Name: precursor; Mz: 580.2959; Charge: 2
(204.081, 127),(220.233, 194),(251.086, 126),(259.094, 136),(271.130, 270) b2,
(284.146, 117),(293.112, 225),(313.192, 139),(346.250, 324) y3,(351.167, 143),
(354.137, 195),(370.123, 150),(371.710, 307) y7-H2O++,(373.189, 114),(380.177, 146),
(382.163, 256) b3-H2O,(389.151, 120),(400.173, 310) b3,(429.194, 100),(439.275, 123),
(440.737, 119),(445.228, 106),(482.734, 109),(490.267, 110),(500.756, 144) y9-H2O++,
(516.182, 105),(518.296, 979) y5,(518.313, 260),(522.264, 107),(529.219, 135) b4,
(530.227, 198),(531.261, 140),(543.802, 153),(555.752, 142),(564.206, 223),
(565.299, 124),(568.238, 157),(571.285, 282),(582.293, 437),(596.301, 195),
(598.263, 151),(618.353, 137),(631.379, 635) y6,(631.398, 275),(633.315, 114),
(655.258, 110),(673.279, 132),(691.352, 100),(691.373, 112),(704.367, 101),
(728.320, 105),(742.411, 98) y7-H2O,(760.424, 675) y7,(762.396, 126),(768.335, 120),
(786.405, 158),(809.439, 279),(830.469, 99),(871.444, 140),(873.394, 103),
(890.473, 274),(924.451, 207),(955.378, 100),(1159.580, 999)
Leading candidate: (+27.99)-IEEELGDKAK
Confidence: 85%
Alternative assignments: none of these (15%)
PTMs: formylation on the N-terminus | Formula: C49H82N12O20 | Theoretical neutral mass: 1158.5768 Da | Error: +0.4 ppm | Explained intensity: 31% | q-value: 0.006 | Precursor neutral mass: 1158.577 Da | Order taken from the database: I1-E2, G6-D7, K8-K10

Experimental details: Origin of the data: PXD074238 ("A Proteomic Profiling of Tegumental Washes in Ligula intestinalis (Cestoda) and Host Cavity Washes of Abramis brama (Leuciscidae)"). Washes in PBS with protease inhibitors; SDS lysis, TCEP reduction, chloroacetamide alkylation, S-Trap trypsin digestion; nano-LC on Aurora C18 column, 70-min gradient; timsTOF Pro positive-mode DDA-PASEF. Conditions of this sample: extract: PBS wash with protease inhibitors. The digest was prepared with trypsin. MS instrument: timsTOF Pro.